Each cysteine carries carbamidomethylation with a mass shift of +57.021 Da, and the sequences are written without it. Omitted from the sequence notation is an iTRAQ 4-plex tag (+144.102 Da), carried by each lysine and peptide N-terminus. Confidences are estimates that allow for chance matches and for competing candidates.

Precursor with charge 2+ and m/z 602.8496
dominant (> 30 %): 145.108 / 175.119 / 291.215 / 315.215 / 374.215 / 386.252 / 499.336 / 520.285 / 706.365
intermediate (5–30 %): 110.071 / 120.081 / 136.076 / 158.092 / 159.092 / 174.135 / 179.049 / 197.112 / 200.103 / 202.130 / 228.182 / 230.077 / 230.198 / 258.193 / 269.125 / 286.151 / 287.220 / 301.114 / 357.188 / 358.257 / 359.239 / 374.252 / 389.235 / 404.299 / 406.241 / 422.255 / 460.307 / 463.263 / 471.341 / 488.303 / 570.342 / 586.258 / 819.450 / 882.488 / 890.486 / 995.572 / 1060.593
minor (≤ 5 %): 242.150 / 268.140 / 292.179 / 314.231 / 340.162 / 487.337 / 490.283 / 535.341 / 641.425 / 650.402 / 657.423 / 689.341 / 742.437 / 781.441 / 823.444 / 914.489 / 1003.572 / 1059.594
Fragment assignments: 291.215 [y1] | 406.241 [y2] | 463.263 [y3] | 520.285 [y4] | 706.365 [y5] | 819.450 [y6] | 890.486 [y7] | 1003.572 [y8] | 202.130 [b1] | 315.215 [b2] | 386.252 [b3] | 499.336 [b4] | 742.437 [b6] | 914.489 [b8] | 689.341 [y5-NH3] | 781.441 [b7-H2O] | 174.135 [a1] | 287.220 [a2] | 358.257 [a3] | 471.341 [a4] | 230.077 [internal GGD] | 159.092 [immonium W] | 145.108 [intact tag]
First choice: GIALWGGDK, probability 0.99
Modifications: only the fixed ones
Precursor error: -0.7 ppm
Intensity explained: 61%
Backbone bonds with an ion: 8 of 8
From protein: Eukaryotic translation initiation factor 3 subunit B (Eif3b, Q8JZQ9)
Protein positions: 345-353
Protein's organism: Mus musculus
Order not shown by the fragments: none

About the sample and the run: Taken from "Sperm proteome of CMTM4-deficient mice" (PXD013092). The sample analysed here came from Mus musculus. Cmtm4 knockout mice made by CRISPR-Cas9 show male infertility. Sperm proteins from pooled knockout and wild-type mice were compared by iTRAQ-labelled quantitative proteomics. The sample: material: sperm; itraq mix: Cmtm4 knockout and wild type. Digested with trypsin. Recorded on Q Exactive.